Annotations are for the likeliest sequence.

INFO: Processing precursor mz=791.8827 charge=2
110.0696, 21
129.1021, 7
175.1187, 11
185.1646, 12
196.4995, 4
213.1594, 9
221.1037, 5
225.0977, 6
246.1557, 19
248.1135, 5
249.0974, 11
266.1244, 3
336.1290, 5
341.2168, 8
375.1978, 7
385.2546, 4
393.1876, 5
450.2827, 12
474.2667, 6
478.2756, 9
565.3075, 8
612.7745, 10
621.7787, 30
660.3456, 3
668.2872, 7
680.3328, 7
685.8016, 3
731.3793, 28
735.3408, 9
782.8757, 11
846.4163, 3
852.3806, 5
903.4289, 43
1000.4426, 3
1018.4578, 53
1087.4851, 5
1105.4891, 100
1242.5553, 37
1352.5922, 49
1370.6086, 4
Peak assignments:
mz,ion
175.1187,y1+ +R
246.1557,y2+ +A
375.1978,y3+ +E
474.2667,y4+ +V
660.3456,y5+ +W
731.3793,y6+ +A
846.4163,y7+ +D
903.4289,y8+ +G
1018.4578,y9+ +N[Deamidated]
1105.4891,y10+ +S
1242.5553,y11+ +H
621.7787,y11++
1370.6086,y12+ +Q
685.8016,y12++
735.3408,y13++ +V
213.1594,b2+ +IV
341.2168,b3+ +Q
478.2756,b4+ +H
565.3075,b5+ +S
680.3328,b6+ +N[Deamidated]
852.3806,b8+ +GD
1000.4426,y9-H2O+
1087.4851,y10-H2O+
612.7745,y11-H2O++
1352.5922,y12-H2O+
185.1646,a2+
450.2827,a4+
782.8757,precursor-H2O++
225.0977,internal HS
266.1244,internal QH
110.0696,imm(H)
Assignment: IVQHSN[Deamidated]GDAWVEAR
Confidence: 0.99
Could also be: none
Chemical formula: C68H103N21O23
Monoisotopic mass: 1581.7536 Da
Bond coverage: 13 of 13
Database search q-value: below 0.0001
Taxon: Sordaria macrospora

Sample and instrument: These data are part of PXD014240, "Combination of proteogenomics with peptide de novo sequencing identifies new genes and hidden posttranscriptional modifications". The sample analysed here came from Sordaria macrospora. Recorded for this sample: strain: R19027 (wild type); genotype: wild type; genome: PRJNA391581; material: mycelium; time: 7 days; medium: BMM liquid medium; method: trypsin digestion, pH 8. Enzyme used for proteolysis: trypsin.